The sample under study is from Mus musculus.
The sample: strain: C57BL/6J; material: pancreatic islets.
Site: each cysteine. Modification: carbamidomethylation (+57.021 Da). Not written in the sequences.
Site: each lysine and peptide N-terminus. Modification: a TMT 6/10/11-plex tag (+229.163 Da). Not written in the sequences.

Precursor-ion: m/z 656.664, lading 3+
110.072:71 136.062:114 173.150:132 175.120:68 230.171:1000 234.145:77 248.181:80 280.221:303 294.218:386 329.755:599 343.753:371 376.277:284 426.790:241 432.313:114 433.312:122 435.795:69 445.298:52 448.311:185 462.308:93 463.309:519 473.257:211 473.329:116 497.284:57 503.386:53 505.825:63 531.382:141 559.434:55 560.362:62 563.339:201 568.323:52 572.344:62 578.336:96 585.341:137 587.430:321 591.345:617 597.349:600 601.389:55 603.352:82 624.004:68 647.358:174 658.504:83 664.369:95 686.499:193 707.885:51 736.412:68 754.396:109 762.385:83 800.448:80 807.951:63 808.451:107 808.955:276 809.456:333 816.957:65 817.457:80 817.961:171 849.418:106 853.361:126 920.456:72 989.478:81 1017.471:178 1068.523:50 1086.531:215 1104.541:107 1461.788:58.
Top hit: KVPS[Phospho]ASDS[Phospho]DSK (very strong)
Mods: phosphorylation on S4 and phosphorylation on S8
Formula: C69[13C]12H139N16[15N]3O32P2
Explained intensity: 41%
Protein: Hepatoma-derived growth factor-related protein 2 (Hdgfl2, Q3UMU9)
Protein positions: 226-236
Order not fixed by the main ion series: P3-S8
Assignments: whole tag (230.171); b1++ (294.218); b2++ (343.753); y1 (376.277); b4-H3PO4++ (426.790); y2-H2O (445.298); b5-H3PO4++ (462.308); y2 (463.309); b6-H3PO4++ (505.825); a1 (559.434); b7-H3PO4++ (563.339); y3 (578.336); b1 (587.430); precursor-H3PO4+++ (624.004); y4-H3PO4 (647.358); a2 (658.504); b2 (686.499); y5-H3PO4 (762.385); y6-H3PO4 (849.418); y7-H3PO4 (920.456)